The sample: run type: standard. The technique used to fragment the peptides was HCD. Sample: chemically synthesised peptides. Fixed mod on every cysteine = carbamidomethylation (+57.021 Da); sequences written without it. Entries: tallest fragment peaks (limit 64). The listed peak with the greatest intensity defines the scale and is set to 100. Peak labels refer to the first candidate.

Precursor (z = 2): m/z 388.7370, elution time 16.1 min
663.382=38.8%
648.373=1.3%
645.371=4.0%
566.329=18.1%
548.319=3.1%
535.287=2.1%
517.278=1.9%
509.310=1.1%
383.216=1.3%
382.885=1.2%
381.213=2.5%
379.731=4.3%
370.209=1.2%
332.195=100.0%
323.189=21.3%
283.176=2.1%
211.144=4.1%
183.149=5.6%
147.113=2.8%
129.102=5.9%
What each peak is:
y6²⁺	332.195
y6	663.382
y6-H2O²⁺	323.189
y5	566.329
y1-H2O	129.102
a2	183.149
p-H2O²⁺	379.731
b2	211.144
y6-H2O	645.371
y5-H2O	548.319
y1	147.113
y3	381.213
int PGK	283.176
int PGKSF	517.278
int PGKS	370.209
y4	509.310
Best hit: LPGKSFK
Reliability: 99%
Modifications: none
Monoisotopic mass: 775.4592 Da
Share of listed intensity explained: 97%
Bond coverage: 5 of 6
Residues the ladder does not order: S5-F6